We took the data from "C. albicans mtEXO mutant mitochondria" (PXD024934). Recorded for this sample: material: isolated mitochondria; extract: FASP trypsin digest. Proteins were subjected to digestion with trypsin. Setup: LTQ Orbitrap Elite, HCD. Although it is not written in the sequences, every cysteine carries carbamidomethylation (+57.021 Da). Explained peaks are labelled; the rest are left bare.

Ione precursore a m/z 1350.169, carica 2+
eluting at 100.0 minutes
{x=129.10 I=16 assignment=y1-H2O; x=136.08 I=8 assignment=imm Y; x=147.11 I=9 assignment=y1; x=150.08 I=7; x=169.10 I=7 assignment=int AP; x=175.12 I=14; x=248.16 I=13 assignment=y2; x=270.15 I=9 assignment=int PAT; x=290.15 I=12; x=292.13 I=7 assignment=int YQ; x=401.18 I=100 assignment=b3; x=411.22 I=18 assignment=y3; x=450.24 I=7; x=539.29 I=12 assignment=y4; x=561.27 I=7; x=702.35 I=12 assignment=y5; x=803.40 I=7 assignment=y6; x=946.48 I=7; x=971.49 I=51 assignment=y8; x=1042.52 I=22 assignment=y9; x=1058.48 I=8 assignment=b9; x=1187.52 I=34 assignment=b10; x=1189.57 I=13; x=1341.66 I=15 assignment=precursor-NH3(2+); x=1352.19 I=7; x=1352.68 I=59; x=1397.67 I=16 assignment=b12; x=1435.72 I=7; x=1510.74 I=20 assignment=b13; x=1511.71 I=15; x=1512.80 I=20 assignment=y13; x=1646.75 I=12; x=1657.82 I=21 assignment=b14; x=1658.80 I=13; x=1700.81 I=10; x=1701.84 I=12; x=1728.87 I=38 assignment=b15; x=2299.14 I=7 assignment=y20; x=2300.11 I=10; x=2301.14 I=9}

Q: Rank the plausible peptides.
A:
#1 REDPETTTQEPIIFAPATYQYTK - confident

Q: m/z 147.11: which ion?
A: It is y1 at m/z 147.11: the last residue (K), charge 1+.

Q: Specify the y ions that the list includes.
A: y1, y2, y3, y4, y5, y6, y8, y9, y13 and y20.

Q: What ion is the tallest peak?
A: That's b3 at m/z 401.18, in other words the first 3 residues (RED), charge 1+.

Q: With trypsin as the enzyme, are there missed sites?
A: The sequence shows 1: after R1.